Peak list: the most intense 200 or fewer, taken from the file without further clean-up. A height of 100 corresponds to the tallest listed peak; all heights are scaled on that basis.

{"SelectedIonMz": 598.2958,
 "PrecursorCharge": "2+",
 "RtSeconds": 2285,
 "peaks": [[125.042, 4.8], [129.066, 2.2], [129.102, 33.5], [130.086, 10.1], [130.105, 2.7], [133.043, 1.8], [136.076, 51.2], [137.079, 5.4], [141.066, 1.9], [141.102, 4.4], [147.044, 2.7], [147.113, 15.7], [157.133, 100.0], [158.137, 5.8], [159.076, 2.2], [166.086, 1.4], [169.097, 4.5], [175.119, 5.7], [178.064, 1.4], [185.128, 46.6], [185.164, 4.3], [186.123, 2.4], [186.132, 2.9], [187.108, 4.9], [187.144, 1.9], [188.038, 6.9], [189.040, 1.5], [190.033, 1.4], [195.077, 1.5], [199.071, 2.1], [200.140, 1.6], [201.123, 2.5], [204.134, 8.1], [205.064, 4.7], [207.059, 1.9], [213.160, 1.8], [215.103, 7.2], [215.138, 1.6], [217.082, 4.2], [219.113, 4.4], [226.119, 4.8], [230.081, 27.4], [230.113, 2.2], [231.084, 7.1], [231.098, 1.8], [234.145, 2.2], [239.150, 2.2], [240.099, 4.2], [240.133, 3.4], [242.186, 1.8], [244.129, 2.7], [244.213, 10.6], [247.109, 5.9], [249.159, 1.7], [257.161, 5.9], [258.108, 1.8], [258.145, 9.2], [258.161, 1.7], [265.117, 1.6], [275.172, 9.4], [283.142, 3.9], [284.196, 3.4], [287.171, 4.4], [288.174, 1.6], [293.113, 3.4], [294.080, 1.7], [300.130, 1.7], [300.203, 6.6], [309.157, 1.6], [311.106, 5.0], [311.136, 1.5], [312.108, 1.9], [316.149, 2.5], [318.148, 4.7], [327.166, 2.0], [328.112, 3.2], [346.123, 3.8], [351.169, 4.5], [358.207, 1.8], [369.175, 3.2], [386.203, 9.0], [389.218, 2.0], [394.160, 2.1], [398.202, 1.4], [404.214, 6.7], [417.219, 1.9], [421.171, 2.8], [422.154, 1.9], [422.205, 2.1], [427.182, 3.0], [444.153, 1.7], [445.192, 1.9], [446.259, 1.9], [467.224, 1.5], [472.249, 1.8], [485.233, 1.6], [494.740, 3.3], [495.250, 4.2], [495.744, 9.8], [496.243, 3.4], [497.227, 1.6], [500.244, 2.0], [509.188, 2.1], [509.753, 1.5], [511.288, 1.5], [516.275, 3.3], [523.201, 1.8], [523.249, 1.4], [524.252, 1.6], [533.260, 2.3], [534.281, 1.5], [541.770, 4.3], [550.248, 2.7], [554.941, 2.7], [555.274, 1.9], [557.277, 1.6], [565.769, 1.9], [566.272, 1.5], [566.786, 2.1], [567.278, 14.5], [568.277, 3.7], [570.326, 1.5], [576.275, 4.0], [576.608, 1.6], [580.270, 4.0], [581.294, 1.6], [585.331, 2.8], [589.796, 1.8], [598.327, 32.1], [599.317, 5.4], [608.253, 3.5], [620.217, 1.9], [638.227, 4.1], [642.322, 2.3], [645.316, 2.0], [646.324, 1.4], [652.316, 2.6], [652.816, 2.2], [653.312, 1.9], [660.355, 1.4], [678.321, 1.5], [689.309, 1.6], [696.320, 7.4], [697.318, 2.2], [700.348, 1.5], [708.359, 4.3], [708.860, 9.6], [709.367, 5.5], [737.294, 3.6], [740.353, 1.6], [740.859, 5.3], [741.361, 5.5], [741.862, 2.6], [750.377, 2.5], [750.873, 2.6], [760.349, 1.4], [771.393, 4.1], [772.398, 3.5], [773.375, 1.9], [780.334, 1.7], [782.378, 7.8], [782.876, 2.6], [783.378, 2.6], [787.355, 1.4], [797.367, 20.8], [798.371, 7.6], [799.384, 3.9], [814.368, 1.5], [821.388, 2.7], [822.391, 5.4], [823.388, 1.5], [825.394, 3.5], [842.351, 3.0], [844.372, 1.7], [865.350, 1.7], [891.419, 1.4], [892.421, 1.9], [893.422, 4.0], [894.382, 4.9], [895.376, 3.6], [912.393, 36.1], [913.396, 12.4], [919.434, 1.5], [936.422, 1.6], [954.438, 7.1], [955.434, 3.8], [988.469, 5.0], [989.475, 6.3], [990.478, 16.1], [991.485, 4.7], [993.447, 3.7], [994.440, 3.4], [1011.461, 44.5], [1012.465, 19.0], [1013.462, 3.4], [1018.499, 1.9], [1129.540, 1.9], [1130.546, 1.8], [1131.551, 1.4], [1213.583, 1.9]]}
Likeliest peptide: AIVDTEYEQK - high
Chemical formula: C52H82N12O20
Precursor error: +0.2 ppm
Explained intensity: 53%
Bonds covered: 8 of 9
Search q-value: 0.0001
Protein match: Receptor protein kinase, putative (EHI_037140, C4M7N9)
Stretches of unproven order: A1-I2
Assignments: a2 = 157.133, Y immonium = 136.076, b2 = 185.128, y8 = 1011.461, y7 = 912.393, y1-H2O = 129.102, y6 = 797.367, y8 13C = 1012.465, y1 = 147.113, y4 = 567.278, y7 13C = 913.396, y1-NH3 = 130.086, y2 = 275.172, y2-NH3 = 258.145, y3-H2O = 386.203, y6 13C = 798.371, y5 = 696.320, int VD = 215.103, y3 = 404.214, y2-H2O = 257.161, a2 13C = 158.137, Y immonium 13C = 137.079, y7-H2O = 894.382, int VD-CO = 187.108, int IV-CO = 185.164, int EQ-H2O = 240.099, int DT = 217.082, int DTE = 346.123, y4 13C = 568.277, y8-H2O = 993.447, int EY = 293.113, y8 13C2 = 1013.462, b3 = 284.196, int DTE-H2O = 328.112, b2 13C = 186.132, int YEQ = 421.171, y1-H2O 13C = 130.105, y4-NH3 = 550.248, int VDT = 316.149, y5 13C = 697.318, int EQ-CO = 230.113, int DTEY = 509.188, int TEY = 394.160, int DT-H2O = 199.071, int VDTE = 445.192, int EYE = 422.154, int IV = 213.160, int TEYE = 523.201, int EQ = 258.108, int TE = 231.098, y2-H2O 13C = 258.161, y6-NH3 = 780.334, y8-H2O++ = 497.227, int EY-CO = 265.117

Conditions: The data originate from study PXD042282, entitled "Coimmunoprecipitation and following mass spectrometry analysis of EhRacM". Sample from Entamoeba histolytica HM-1:IMSS. The sample: strain: HM-1:IMSS; material: trophozoites; genotype: HA-EhRacM overexpression; treatment: DSP crosslinking; medium: BIS medium; extract: anti-HA co-immunoprecipitation eluate. Enzymatic digestion was performed using trypsin. Analysis was carried out on Orbitrap Fusion Lumos.